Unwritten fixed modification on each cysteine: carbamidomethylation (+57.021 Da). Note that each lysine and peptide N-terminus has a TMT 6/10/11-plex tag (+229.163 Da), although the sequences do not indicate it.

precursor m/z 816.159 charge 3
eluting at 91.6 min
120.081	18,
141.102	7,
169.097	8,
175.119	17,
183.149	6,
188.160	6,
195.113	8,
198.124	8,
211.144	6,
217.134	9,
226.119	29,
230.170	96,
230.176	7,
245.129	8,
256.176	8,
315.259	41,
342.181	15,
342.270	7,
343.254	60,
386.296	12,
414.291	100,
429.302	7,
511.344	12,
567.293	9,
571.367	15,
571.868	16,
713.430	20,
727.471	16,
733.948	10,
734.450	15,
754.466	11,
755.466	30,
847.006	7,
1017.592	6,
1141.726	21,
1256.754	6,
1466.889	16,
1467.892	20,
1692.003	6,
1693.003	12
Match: IAPPFPQPLDAKPLLSQR (confidence 0.99)
Mods: only the fixed ones | Formula: C109[13C]8H190N26[15N]2O28 | Matched intensity: 95% | Organism: Mus musculus | Order taken from the database: P4-F5, P6-Q7, P8-L9, A11-K12, P13-Q17
Peak annotations: imm F at 120.08, int. AP-28 at 141.10, int. AP at 169.10, y1 at 175.12, int. PL-28 at 183.15, int. PP at 195.11, int. PQ-28 at 198.12, int. PL at 211.14, int. PF-28 at 217.13, int. PQ at 226.12, cleaved tag at 230.17, int. PF at 245.13, a1 at 315.26, int. PPF at 342.18, b1 at 343.25, a2 at 386.30, b2 at 414.29, int. AK at 429.30, b3 at 511.34, int. PPFPQ at 567.29, y8(2+) at 571.37, y8(2+) isotope at 571.87, y6 at 713.43, a5 at 727.47, y11(2+) at 733.95, y11(2+) isotope at 734.45, int. PLDAK at 754.47, b5 at 755.47, y8 at 1141.73, y9 at 1256.75, y11 at 1466.89, y11 isotope at 1467.89, y13 at 1692.00, y13 isotope at 1693.00

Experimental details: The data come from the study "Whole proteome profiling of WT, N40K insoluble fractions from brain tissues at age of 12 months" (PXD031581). Derived from Mus musculus. Digestion protease: trypsin. The peptide ions were fragmented by HCD; the mass spectrometer was Q Exactive HF.